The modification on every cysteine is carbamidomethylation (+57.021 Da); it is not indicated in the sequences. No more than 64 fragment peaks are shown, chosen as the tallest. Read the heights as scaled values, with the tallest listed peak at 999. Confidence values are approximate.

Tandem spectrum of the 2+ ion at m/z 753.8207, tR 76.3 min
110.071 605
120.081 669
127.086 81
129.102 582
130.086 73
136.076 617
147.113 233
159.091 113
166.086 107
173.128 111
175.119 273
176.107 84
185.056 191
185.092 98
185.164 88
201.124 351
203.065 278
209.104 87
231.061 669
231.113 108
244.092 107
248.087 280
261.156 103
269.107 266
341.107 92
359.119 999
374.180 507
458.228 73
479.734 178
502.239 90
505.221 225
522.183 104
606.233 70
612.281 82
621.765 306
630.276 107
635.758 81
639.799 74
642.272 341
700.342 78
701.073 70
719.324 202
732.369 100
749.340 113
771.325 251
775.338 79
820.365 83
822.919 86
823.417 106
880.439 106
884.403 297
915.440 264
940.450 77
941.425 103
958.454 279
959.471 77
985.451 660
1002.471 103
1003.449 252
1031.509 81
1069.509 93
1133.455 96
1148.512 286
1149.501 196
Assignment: DDQYTLEHMHAF
Reliability: 99%
Modifications: none | Molecular formula: C66H91N17O22S | Monoisotopic mass: 1505.6245 Da | Bond coverage: 10 of 11 | From protein: NudC domain-containing protein 1 (NUDCD1, Q96RS6) | Protein positions: 48-59 | Species: Homo sapiens | Measured neutral mass: 1505.627 Da
Matched peaks:
110.071 605 immonium H
120.081 669 immonium F
127.086 81 unassigned
129.102 582 unassigned
130.086 73 unassigned
136.076 617 immonium Y
147.113 233 unassigned
159.091 113 unassigned
166.086 107 y1
173.128 111 unassigned
175.119 273 unassigned
176.107 84 unassigned
185.056 191 unassigned
185.092 98 unassigned
185.164 88 unassigned
201.124 351 unassigned
203.065 278 a2
209.104 87 HA internal
231.061 669 b2
231.113 108 unassigned
244.092 107 DQ internal
248.087 280 unassigned
261.156 103 unassigned
269.107 266 HM internal
341.107 92 b3-H2O
359.119 999 b3
374.180 507 y3
458.228 73 unassigned
479.734 178 unassigned
502.239 90 unassigned
505.221 225 y4
522.183 104 b4
606.233 70 unassigned
612.281 82 unassigned
621.765 306 unassigned
630.276 107 y10-NH3^2
635.758 81 b10^2
639.799 74 unassigned
642.272 341 y5
700.342 78 unassigned
701.073 70 unassigned
719.324 202 unassigned
732.369 100 unassigned
749.340 113 unassigned
771.325 251 y6
775.338 79 unassigned
820.365 83 unassigned
822.919 86 unassigned
823.417 106 unassigned
880.439 106 unassigned
884.403 297 y7
915.440 264 unassigned
940.450 77 unassigned
941.425 103 unassigned
958.454 279 unassigned
959.471 77 unassigned
985.451 660 y8
1002.471 103 unassigned
1003.449 252 unassigned
1031.509 81 unassigned
1069.509 93 unassigned
1133.455 96 b9
1148.512 286 y9
1149.501 196 unassigned

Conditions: The sample under study is from Homo sapiens. The sample: strain: LoVo. Fragmentation mode: HCD.